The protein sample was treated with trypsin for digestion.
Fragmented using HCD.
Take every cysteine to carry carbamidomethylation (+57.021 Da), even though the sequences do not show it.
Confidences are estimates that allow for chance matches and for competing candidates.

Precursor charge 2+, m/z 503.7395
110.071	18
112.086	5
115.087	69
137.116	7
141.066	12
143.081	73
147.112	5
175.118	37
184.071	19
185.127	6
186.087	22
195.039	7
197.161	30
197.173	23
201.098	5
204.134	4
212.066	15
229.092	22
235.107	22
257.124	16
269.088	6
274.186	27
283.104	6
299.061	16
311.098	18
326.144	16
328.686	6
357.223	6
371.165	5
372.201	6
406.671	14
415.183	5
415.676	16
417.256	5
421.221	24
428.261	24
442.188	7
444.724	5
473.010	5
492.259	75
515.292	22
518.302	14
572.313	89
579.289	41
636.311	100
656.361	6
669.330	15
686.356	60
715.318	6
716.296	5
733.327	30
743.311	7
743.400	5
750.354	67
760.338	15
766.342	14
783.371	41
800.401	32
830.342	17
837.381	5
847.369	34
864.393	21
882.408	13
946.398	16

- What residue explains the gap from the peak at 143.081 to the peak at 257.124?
  For a gap of 114.043, the match is asparagine (N), with residue mass 114.043.

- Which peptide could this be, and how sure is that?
  AANNGSAM(+15.99)VR (confidence 99%)

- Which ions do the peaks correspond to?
  175.118 y1 | 274.186 y2 | 421.221 y3 | 492.259 y4 | 579.289 y5 | 636.311 y6 | 750.354 y7 | 864.393 y8 | 143.081 b2 | 257.124 b3 | 371.165 b4 | 357.223 y3-CH4SO | 428.261 y4-CH4SO | 515.292 y5-CH4SO | 572.313 y6-CH4SO | 686.356 y7-CH4SO | 733.327 y7-NH3 | 800.401 y8-CH4SO | 847.369 y8-NH3 | 115.087 a2 | 186.087 internal AN | 201.098 internal NN-CO | 229.092 internal NN | 112.086 imm. R-NH3

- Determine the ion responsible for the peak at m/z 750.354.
  The signal at m/z 750.354 corresponds to y7, namely the last 7 residues (NGSAMVR), charge 1+.